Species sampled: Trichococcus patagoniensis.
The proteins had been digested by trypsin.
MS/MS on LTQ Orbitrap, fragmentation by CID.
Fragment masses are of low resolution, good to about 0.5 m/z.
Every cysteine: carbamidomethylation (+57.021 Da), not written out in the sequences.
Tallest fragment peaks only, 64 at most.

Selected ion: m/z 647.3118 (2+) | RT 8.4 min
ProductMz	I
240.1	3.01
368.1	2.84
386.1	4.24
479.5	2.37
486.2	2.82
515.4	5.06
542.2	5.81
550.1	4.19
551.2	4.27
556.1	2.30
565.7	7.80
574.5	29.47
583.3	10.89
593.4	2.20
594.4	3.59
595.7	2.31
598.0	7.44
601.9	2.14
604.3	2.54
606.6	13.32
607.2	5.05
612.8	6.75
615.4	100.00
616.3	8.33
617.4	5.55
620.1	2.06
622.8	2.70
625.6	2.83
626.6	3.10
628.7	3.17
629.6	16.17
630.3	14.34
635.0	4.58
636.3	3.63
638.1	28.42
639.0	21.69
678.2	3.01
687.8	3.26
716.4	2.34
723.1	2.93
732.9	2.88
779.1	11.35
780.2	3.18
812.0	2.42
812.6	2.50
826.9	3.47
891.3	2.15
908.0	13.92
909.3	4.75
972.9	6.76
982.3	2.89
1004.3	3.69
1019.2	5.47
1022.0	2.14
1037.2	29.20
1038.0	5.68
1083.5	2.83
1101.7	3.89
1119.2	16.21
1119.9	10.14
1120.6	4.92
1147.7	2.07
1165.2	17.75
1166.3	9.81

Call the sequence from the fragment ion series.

Precursor record: m/z 647.3118 | charge 2+ | neutral mass 1292.609 Da.

y series | from C-terminus | start H2O + H+ (19.018):
y(n) 550.1: +531.1 = a stretch of undetermined residues
y(n) 678.2: +128.1 = K/Q
y(n) 779.1: +100.9 = T
y(n) 908.0: +128.9 = E
y(n) 1037.2: +129.2 = E
y(n) 1165.2: +128.0 = K/Q
MH+ exceeds the last y ion by 128.4, corresponding to K/Q

Reading the b ions from the N-terminus, with a proton (1.007) as the start:
b(n) 1004.3: +1003.3 = a stretch of undetermined residues
b(n) 1119.2: +114.9 = D
Taking water and the last b ion from MH+ leaves 156.4 = R

From b 1004.3, y 550.1 and the neutral mass: 259.8 = maybe E + M, or F + L/I, or L/I + M(+15.99), or P + Y; order not shown

Together the steps give (K/Q)(K/Q)EET(K/Q)[259.8 Da]DR, with each open stretch written as its mass.

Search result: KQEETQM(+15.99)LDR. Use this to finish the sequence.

The gap of 259.8 is M(+15.99)L, calculated 260.119.
Total: 1292.603 Da calculated, 1292.609 Da from the precursor.

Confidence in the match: high, 99%
Interpreted peaks: {"550.1": "y4", "583.3": "y9^2", "598.0": "b5-H2O", "638.1": "prec-H2O^2", "678.2": "y5", "779.1": "y6", "780.2": "y6+i", "908.0": "y7", "1004.3": "b8", "1019.2": "y8-H2O", "1037.2": "y8", "1038.0": "y8+i", "1119.2": "b9", "1165.2": "y9", "1166.3": "y9+i"}